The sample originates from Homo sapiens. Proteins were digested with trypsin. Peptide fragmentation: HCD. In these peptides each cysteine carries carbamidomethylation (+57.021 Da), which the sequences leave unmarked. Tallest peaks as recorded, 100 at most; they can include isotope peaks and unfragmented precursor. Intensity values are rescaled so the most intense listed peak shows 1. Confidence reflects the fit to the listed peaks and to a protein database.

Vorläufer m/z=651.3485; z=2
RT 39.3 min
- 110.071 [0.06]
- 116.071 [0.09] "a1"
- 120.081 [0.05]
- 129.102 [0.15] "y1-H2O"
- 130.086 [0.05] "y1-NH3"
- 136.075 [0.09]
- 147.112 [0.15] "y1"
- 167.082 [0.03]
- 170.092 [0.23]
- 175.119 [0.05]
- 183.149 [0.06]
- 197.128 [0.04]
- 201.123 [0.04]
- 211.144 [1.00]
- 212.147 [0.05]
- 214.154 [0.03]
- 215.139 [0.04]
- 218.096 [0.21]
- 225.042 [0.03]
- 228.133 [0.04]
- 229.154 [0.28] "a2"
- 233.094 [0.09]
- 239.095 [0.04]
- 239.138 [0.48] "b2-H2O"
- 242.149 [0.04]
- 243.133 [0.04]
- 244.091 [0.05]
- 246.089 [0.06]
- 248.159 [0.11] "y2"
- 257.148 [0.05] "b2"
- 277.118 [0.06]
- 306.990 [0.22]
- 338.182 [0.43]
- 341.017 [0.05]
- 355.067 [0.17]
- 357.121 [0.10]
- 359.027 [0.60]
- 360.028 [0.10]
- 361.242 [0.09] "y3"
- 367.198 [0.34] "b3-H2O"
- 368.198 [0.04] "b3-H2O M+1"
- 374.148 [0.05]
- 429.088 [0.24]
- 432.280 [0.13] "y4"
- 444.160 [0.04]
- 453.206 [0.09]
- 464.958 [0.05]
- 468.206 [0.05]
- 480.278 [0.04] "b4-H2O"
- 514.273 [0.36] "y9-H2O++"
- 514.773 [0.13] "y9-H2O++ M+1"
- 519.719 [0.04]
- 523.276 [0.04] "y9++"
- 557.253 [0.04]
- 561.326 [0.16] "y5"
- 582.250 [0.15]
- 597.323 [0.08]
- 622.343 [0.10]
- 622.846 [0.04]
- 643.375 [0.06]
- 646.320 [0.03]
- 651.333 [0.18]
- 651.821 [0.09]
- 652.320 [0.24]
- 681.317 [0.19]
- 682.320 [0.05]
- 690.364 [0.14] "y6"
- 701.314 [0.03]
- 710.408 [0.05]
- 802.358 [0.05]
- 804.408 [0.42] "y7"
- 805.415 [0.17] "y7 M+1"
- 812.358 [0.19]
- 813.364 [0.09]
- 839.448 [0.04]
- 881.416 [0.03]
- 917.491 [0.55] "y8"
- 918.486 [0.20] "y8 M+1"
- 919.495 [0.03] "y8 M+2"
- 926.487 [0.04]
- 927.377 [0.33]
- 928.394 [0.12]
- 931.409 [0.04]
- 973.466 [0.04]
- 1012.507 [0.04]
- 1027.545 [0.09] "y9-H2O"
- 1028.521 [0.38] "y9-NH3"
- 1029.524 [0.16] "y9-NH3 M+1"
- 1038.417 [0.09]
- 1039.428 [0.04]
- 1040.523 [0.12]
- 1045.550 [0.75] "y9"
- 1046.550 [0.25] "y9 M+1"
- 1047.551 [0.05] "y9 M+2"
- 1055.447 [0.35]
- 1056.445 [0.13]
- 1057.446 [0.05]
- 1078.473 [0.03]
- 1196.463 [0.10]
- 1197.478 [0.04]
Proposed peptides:
* (+42.01)-TIQLNEEALTK - confident, 99%
Modifications: acetylation on the N-terminus; Elemental formula: C56H96N14O21; Theoretical neutral mass: 1300.6874 Da; Intensity explained: 43%; Bond coverage: 9 of 10